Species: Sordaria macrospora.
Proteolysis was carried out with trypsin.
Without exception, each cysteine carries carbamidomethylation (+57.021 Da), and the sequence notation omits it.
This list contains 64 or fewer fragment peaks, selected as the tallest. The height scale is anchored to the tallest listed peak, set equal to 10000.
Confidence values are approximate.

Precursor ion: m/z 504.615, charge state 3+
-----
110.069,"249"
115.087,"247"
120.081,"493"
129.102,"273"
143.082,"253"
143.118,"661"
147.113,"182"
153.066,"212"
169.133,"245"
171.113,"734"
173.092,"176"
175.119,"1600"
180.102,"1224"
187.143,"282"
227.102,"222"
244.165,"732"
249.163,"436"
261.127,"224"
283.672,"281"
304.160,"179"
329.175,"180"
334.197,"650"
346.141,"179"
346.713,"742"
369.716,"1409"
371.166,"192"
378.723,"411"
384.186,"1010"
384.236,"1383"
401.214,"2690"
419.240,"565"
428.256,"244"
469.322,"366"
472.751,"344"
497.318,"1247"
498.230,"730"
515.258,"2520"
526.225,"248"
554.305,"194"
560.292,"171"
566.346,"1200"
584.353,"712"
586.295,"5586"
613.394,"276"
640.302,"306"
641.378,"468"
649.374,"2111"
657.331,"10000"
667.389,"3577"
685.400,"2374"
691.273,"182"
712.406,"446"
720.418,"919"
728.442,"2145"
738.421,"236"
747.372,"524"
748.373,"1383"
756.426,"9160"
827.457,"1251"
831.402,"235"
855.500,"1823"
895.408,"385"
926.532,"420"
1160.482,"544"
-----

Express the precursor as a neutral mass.
By the relation M = (m/z − 1.00728) × 3, M is 1510.823 Da.

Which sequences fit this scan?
{"RAGVLSTAVAANPER": "secure, 99%"}

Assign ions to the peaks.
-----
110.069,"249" unassigned
115.087,"247" internal AA-28
120.081,"493" unassigned
129.102,"273" unassigned
143.082,"253" internal AA
143.118,"661" internal AV-28
147.113,"182" unassigned
153.066,"212" unassigned
169.133,"245" unassigned
171.113,"734" internal AV
173.092,"176" internal TA
175.119,"1600" y1
180.102,"1224" unassigned
187.143,"282" unassigned
227.102,"222" internal PE
244.165,"732" unassigned
249.163,"436" b5^2
261.127,"224" unassigned
283.672,"281" b6-18^2
304.160,"179" y2
329.175,"180" unassigned
334.197,"650" b7-18^2
346.141,"179" unassigned
346.713,"742" unassigned
369.716,"1409" b8-18^2
371.166,"192" unassigned
378.723,"411" b8^2
384.186,"1010" y3-17
384.236,"1383" b4
401.214,"2690" y3
419.240,"565" unassigned
428.256,"244" b9^2
469.322,"366" a5
472.751,"344" unassigned
497.318,"1247" b5
498.230,"730" y4-17
515.258,"2520" y4
526.225,"248" unassigned
554.305,"194" unassigned
560.292,"171" unassigned
566.346,"1200" b6-18
584.353,"712" b6
586.295,"5586" y5
613.394,"276" unassigned
640.302,"306" y6-17
641.378,"468" unassigned
649.374,"2111" unassigned
657.331,"10000" y6
667.389,"3577" b7-18
685.400,"2374" b7
691.273,"182" unassigned
712.406,"446" unassigned
720.418,"919" unassigned
728.442,"2145" unassigned
738.421,"236" b8-18
747.372,"524" unassigned
748.373,"1383" unassigned
756.426,"9160" unassigned
827.457,"1251" unassigned
831.402,"235" unassigned
855.500,"1823" b9
895.408,"385" unassigned
926.532,"420" b10
1160.482,"544" unassigned
-----